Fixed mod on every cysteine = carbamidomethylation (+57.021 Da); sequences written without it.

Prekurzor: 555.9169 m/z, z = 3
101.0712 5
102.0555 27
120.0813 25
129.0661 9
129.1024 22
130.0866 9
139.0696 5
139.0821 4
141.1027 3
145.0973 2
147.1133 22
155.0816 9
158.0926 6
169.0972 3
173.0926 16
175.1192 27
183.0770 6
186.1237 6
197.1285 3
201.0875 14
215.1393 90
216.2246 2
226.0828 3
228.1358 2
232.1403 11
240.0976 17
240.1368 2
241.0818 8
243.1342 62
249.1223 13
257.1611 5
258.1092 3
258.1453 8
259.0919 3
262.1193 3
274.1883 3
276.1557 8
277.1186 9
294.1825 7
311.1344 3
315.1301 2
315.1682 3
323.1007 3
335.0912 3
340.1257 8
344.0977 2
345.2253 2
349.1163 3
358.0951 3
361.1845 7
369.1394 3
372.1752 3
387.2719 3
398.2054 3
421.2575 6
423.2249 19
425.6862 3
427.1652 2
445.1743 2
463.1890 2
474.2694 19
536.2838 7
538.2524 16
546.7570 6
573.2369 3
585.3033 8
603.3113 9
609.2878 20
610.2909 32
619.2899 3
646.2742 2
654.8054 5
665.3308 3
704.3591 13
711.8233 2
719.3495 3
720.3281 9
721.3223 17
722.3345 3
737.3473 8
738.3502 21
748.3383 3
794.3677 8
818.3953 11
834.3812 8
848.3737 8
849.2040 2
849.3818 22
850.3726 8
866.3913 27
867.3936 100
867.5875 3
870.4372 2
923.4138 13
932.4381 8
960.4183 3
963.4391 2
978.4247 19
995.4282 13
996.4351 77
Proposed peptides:
- ENNAEGKEEEDFVR (99%)
Chemical formula: C68H104N20O29
Theoretical neutral mass: 1664.7278 Da
Precursor error: +0.6 ppm
Intensity explained: 17%
Backbone bonds with an ion: 10 of 13
From protein: Senataxin (SETX, A0A8V1AFJ7)
Protein's organism: Gallus gallus
Neutral mass: 1664.729 Da
Matched peaks:
- 102.06: a1
- 120.08: F immonium
- 158.09: y1-NH3
- 175.12: y1
- 226.08: b2-H2O
- 257.16: y2-NH3
- 274.19: y2
- 340.13: b3-H2O
- 372.18: b7²⁺
- 421.26: y3
- 536.28: y4
- 610.29: y10-H2O²⁺
- 619.29: y10²⁺
- 654.81: y11²⁺
- 665.33: y5
- 711.82: y12²⁺
- 794.37: y6
- 923.41: y7

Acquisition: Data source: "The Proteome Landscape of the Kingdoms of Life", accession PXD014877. Sample conditions: organism: Gallus gallus; fraction: high-pH fraction 7. Proteins were proteolysed with trypsin. The mass spectrometer used was Q Exactive, with HCD as the fragmentation method.